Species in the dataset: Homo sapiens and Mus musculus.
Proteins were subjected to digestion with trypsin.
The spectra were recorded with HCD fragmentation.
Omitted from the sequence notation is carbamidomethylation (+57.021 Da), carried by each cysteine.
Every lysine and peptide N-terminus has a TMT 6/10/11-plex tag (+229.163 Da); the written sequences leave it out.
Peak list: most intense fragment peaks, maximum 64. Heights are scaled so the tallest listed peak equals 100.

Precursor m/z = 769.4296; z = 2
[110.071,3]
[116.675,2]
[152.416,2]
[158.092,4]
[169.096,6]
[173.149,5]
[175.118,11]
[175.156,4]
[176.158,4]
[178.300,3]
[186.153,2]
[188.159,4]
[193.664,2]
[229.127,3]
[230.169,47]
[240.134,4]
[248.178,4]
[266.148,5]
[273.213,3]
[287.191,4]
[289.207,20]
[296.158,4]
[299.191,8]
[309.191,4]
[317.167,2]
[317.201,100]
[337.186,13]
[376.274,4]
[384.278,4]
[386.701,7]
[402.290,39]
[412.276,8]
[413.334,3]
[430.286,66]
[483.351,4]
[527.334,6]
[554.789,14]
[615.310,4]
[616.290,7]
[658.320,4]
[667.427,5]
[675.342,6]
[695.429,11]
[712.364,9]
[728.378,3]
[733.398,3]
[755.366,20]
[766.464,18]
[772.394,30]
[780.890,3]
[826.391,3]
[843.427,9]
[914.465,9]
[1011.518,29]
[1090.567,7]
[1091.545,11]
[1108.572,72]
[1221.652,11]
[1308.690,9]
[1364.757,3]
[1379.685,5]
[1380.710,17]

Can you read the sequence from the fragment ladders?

At charge 2+, a precursor m/z of 769.4296 gives a neutral mass of 1536.845 Da.

y series, C-terminal end first, starting from the mass of water plus a proton (19.018):
y1 175.118: +156.100 = R
y(n) 675.342: +500.224 = an open gap
y(n) 772.394: +97.052 = P
y(n) 843.427: +71.033 = A
y(n) 914.465: +71.038 = A
y(n) 1011.518: +97.053 = P
y(n) 1108.572: +97.054 = P
y(n) 1221.652: +113.080 = L/I
Gap between the last y ion and the whole peptide (MH+): 316.20 = S with the terminal +229.16

The b series is read from the N-terminus and starts from a proton (1.007):
b1 317.201: +316.194 = S with the terminal +229.16
b2 430.286: +113.085 = L/I
b3 527.334: +97.048 = P
b5 695.429: +168.095 = a gap that may be A + P (this step gives no order)
b6 766.464: +71.035 = A

Sequence with mass gaps: SLPPAAP[500.224 Da]R. Each L may be isoleucine.

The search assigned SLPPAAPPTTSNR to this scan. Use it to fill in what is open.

PTTSN weighs 500.223, for the gap of 500.224.
The peptide's calculated mass is 1536.846 Da.

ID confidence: 99%
Marked peaks: 175.118 = y1, 675.342 = y6, 772.394 = y7, 386.701 = y7++, 843.427 = y8, 914.465 = y9, 1011.518 = y10, 1108.572 = y11, 554.789 = y11++, 1221.652 = y12, 317.201 = b1, 430.286 = b2, 527.334 = b3, 695.429 = b5, 766.464 = b6, 158.092 = y1-NH3, 658.320 = y6-NH3, 755.366 = y7-NH3, 1090.567 = y11-H2O, 1091.545 = y11-NH3, 412.276 = b2-H2O, 289.207 = a1, 402.290 = a2, 667.427 = a5, 169.096 = PA internal, 240.134 = PAA internal, 266.148 = PPA internal, 296.158 = PPT internal, 337.186 = PPAA internal, 230.169 = intact tag